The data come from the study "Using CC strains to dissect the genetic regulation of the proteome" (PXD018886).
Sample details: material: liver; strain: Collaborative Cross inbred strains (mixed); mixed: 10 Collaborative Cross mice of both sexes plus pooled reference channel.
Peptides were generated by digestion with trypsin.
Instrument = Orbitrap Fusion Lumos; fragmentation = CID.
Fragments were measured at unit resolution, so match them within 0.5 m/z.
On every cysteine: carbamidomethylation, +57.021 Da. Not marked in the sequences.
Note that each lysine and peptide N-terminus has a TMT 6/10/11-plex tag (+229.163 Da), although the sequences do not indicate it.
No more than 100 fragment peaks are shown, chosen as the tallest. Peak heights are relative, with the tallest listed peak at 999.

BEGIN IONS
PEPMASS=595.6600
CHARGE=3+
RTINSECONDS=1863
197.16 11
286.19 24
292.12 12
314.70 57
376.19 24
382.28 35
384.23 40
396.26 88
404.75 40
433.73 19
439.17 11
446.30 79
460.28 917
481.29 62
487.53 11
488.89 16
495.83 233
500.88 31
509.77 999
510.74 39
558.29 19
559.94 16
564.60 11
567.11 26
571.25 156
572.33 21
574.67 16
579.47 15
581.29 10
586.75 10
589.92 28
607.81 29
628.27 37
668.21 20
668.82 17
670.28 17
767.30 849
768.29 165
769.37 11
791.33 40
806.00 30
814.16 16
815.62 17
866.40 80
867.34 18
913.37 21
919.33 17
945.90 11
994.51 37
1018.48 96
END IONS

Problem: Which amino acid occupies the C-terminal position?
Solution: Arginine, i.e. R.

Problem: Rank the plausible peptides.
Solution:
- GGHFYQVPVPLADR - 99%

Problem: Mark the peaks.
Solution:
mz,ion
286.19,y5++
314.70,b4++
384.23,y7++
396.26,b5++
460.28,b6++
481.29,b3
509.77,b7++
571.25,y5
572.33,y5 isotope
607.81,b9++
628.27,b4
767.30,y7
768.29,y7 isotope
791.33,b5
806.00,b13++
866.40,y8
867.34,y8 isotope
994.51,y9
1018.48,b7

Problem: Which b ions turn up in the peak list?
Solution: b3, b4, b5, b6, b7, b9 and b13.

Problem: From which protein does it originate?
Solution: Small ribosomal subunit protein uS7m (Mrps7, Q80X85), residues 164 to 177.

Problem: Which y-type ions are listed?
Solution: y5, y7, y8 and y9.

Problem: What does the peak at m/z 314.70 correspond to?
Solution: The signal at m/z 314.70 corresponds to b4++, namely the first 4 residues (GGHF), charge 2+.